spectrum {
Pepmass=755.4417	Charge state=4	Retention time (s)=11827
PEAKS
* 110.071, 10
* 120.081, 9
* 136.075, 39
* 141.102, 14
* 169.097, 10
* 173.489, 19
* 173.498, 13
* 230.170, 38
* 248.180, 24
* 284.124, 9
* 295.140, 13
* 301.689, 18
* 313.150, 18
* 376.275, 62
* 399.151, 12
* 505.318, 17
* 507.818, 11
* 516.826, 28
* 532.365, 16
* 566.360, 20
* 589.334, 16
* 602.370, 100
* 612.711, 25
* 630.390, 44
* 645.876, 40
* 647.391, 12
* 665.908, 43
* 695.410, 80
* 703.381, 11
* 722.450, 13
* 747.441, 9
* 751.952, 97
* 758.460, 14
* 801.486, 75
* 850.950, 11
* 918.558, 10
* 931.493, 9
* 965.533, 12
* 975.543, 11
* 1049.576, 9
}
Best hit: (+229.16)-DSK(+229.16)PQYLVLVPSQLYAGVPEK(+229.16) (confidence 90%)
Modified residues: a TMT 6/10/11-plex tag on the N-terminus, a TMT 6/10/11-plex tag on K3 and a TMT 6/10/11-plex tag on K21
Mass error: -1.1 ppm
Matched intensity: 61%
Bonds covered: 9 of 20
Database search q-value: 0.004
Measured neutral mass: 3017.738 Da
Cleavage: one end was not made by the enzyme
Residues the ladder does not order: D1-Y6, P11-A16, G17-V18
Peak assignments: y1 +K(+229.16) 376.275, y2 +E 505.318, y3 +P 602.370, y3++ 301.689, y5 +GV 758.460, b6++ 589.334, b7++ +L 645.876, b8++ +V 695.410, b9++ +L 751.952, b10++ +V 801.486, y7-NH3 975.543, internal PSQ-H2O 295.140, internal PSQ 313.150, imm. Y 136.075, cleaved tag 230.170

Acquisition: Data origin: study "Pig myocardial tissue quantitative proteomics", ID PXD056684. The material is from Sus scrofa domesticus. Experimental condition: strain: Large White; material: myocardial tissue. The peptides come from proteins digested with trypsin. MS instrument: Orbitrap Fusion | fragmentation: HCD.